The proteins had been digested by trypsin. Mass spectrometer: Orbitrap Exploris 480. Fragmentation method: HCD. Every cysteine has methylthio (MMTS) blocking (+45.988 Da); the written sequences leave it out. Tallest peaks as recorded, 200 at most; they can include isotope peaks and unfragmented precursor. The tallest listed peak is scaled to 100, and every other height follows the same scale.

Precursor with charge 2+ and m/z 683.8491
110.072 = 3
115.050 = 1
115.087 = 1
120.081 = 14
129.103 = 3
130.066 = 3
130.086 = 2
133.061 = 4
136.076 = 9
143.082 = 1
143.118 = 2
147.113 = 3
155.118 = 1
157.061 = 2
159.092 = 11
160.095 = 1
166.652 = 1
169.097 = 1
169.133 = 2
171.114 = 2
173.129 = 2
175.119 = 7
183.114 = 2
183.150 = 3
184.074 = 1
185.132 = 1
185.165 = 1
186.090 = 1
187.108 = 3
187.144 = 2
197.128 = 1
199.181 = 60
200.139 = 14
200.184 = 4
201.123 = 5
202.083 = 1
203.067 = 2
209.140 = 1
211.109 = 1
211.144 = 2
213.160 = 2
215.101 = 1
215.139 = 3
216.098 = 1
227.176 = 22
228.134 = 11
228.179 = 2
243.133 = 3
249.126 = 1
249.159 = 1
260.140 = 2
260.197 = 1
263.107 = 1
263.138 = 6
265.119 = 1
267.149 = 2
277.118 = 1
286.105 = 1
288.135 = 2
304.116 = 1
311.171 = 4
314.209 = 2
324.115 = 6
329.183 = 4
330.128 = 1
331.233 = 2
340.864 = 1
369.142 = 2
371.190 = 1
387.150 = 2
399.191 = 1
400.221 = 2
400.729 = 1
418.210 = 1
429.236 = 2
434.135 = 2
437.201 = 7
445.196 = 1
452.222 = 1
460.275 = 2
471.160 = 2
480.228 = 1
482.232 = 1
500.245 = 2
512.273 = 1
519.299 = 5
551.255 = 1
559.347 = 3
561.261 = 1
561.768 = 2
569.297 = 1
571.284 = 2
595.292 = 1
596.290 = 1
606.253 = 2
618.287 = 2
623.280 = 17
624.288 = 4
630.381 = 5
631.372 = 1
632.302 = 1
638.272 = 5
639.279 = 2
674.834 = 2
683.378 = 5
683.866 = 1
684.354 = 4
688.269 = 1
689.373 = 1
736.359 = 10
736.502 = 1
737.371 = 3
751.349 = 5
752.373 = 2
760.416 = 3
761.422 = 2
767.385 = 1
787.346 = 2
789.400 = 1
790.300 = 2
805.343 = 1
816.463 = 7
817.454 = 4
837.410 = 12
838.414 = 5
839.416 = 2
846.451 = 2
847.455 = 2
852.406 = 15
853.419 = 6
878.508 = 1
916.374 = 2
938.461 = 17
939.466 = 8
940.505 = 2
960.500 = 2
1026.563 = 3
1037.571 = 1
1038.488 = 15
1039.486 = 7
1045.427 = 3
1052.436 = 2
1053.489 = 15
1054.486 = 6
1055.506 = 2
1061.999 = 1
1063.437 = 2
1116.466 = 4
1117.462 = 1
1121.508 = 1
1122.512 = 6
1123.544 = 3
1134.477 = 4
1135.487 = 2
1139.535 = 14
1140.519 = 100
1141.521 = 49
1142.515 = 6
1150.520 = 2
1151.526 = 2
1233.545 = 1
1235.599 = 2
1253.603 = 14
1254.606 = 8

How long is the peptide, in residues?
Residues: 11.

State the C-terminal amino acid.
That is arginine (R).

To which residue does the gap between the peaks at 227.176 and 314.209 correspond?
Gap of 87.033 observed, consistent with residue mass 87.032 for serine (S).

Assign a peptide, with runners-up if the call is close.
ILSDTTLWLCR (confidence 99%)

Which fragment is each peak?
159.092 = imm W | 160.095 = imm W isotope | 173.129 = int(LS-CO) | 175.119 = y(1) | 183.114 = int(LS-H2O) | 187.144 = int(TL-CO) | 197.128 = int(TL-H2O) | 199.181 = a(2) | 200.184 = a(2) isotope | 201.123 = int(LS) | 203.067 = int(SD) | 215.139 = int(TL) | 227.176 = b(2) | 228.179 = b(2) isotope | 286.105 = int(SDT-H2O) | 304.116 = int(SDT) | 314.209 = b(3) | 324.115 = y(2) | 429.236 = b(4) | 437.201 = y(3) | 512.273 = b(5)-H2O | 606.253 = y(4)-NH3 | 623.280 = y(4) | 624.288 = y(4) isotope | 674.834 = p-H2O²⁺ | 736.359 = y(5) | 837.410 = y(6) | 838.414 = y(6) isotope | 839.416 = y(6) 2nd isotope | 938.461 = y(7) | 939.466 = y(7) isotope | 1053.489 = y(8) | 1054.486 = y(8) isotope | 1122.512 = y(9)-H2O | 1140.519 = y(9) | 1141.521 = y(9) isotope | 1142.515 = y(9) 2nd isotope | 1235.599 = y(10)-H2O | 1253.603 = y(10) | 1254.606 = y(10) isotope

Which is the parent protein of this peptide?
Pyridoxal-dependent decarboxylase domain-containing protein 1 (Pdxdc1, A0A1W2Q6L1), residues 117 to 127.

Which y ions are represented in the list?
y1, y2, y3, y4, y5, y6, y7, y8, y9 and y10.